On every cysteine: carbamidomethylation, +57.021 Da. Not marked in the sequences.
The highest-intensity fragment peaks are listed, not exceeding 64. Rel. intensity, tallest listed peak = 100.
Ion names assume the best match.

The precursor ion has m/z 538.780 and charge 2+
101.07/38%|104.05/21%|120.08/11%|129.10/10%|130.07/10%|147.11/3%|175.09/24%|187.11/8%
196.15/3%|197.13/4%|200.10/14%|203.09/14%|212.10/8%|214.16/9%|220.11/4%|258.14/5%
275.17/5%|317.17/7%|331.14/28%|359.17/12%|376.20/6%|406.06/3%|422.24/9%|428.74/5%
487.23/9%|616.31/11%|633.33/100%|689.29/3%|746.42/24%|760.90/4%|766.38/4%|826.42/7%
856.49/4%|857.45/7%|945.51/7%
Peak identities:
101.07  imm. Q
104.05  imm. M
120.08  imm. F
129.10  y(1)-H2O
147.11  y(1)
175.09  a(2)
200.10  AQ internal
203.09  b(2)
212.10  PN internal
258.14  y(2)-NH3
275.17  y(2)
317.17  y(5)++
331.14  b(3)
359.17  PNF internal
422.24  y(3)
487.23  PNFQ internal
616.31  y(5)-NH3
633.33  y(5)
746.42  y(6)
857.45  y(7)-NH3
945.51  y(8)
Assignment: MAQIPNFQK [99%]
Modifications: none | Chemical formula: C48H77N13O13S | Bonds covered: 7 of 8 | Residues whose order the peaks leave open: P5-N6

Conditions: The sample under study is from Saccharomyces cerevisiae. Experimental condition: material: mitochondria. Cleaved with trypsin. What were the spectra measured on? Orbitrap Exploris 480.